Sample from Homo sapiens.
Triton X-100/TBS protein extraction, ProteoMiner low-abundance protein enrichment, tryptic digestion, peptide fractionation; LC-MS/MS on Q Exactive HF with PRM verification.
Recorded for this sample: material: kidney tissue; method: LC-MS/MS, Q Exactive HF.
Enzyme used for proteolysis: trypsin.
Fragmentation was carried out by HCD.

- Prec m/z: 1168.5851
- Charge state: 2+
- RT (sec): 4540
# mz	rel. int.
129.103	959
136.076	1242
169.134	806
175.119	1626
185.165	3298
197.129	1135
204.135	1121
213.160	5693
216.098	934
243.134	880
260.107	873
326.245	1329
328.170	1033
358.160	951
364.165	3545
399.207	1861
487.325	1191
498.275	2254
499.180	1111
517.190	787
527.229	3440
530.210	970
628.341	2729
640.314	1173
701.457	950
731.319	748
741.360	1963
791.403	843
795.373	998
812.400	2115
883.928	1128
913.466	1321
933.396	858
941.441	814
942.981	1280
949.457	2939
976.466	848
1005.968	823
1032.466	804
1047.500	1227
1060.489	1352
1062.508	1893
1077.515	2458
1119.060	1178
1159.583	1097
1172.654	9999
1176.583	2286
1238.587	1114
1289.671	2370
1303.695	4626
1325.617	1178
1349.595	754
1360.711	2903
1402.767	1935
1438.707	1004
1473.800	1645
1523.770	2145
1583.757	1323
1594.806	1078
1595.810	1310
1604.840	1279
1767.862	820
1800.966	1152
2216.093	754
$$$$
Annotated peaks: y2 +GK (204.135), y3 +C[Carbamidomethyl] (364.165), y4 +Y (527.229), y5 +L (640.314), y6 +T (741.360), y7 +A (812.400), y8 +H (949.457), y9 +Q (1077.515), y10 +V (1176.583), y11 +L (1289.671), y12 +A (1360.711), y13 +Y (1523.770), y14 +A (1594.806), y16++ +GD (883.928), y17++ +D (941.441), y18++ +E (1005.968), y19++ +I (1062.508), y20++ +I (1119.060), b2 +VI (213.160), b3 +I (326.245), b9 (976.466), b10 +A (1047.500), b15 (1595.810), y1-H2O (129.103), y9-NH3 (1060.489), a2 (185.165), p-H2O++ (1159.583), int(IE) (243.134), int(IED) (358.160), Imm-Y (136.076)
Top hit: VIIEDGDAYALVQHATLYC[Carbamidomethyl]GK
Probability correct: 99%
Competing matches: n/a
Molecular formula: C104H162N26O33S
Calculated mass: 2335.1518 Da
Matched intensity: 51%
From protein: LIM domain kinase 2 (LIMK2, P53671)
Protein's organism: Homo sapiens
Observed mass: 2335.156 Da